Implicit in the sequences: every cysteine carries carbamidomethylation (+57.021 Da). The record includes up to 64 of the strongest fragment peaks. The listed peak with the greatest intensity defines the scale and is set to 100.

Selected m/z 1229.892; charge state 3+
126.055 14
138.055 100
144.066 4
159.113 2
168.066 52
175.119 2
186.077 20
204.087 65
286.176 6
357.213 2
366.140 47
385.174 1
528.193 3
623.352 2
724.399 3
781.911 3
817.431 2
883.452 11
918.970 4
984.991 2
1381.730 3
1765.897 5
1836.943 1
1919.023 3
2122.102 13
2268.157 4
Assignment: SVVAPATDGGLN[Glycan:HexNAc4Hex5Fuc1]LTSTFLR - 90%
Mods: an N-glycan of composition HexNAc4Hex5Fuc1 on N12
Formula: C152H251N27O77
Matched intensity: 89%
Bond coverage: 5 of 18
Source protein: Prostaglandin-H2 D-isomerase (PTGDS, P41222)
Measured neutral mass: 3686.654 Da
Peak assignments: {"138.055": "oxonium HexNAc fragment", "144.066": "oxonium HexNAc fragment", "159.113": "a2", "168.066": "oxonium HexNAc-2H2O", "175.119": "y1", "186.077": "oxonium HexNAc-H2O", "204.087": "oxonium HexNAc", "286.176": "b3", "357.213": "b4", "366.140": "oxonium HexHexNAc", "385.174": "int(PATD)", "528.193": "oxonium Hex2HexNAc", "623.352": "y5", "724.399": "y6", "781.911": "y15++", "817.431": "y16++", "1919.023": "Y0", "2122.102": "Y1", "2268.157": "Y1+Fuc"}

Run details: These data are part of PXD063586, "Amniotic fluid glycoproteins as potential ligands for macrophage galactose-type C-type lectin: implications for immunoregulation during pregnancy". Taxonomy: Homo sapiens. Experimental condition: material: amniotic fluid. Digestion protease: trypsin. Instrument: Orbitrap Exploris 480.